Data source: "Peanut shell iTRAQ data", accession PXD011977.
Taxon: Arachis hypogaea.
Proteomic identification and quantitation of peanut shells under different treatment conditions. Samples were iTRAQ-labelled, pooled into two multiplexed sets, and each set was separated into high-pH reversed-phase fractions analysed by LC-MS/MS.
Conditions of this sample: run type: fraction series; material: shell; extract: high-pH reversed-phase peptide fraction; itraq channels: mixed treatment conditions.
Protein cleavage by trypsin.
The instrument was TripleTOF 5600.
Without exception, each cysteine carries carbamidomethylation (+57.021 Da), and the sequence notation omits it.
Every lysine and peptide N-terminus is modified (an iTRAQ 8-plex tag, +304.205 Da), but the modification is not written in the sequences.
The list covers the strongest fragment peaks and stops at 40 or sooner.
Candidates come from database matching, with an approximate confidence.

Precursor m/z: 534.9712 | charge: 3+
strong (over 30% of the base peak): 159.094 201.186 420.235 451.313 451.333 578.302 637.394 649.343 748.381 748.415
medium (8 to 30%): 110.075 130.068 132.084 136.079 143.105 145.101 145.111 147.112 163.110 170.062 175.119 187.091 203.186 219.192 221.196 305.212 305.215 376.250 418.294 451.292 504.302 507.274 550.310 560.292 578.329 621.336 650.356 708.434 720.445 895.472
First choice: DSAAVFAWK
Probability: 0.99
Alternatives: none found
Chemical formula: C61[13C]14H115N17[15N]2O19; Monoisotopic mass: 1601.9027 Da; Bond coverage: 8 of 8; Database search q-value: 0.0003; Order not fixed by the main ion series: none
Identified fragments: W immonium 159.094 | intact tag 305.212 | b1 420.235 | y1 451.313 | b2 507.274 | a3 550.310 | b3-H2O 560.292 | b3 578.302 | y2 637.394 | b4 649.343 | y3 708.434 | b5 748.415 | b6 895.472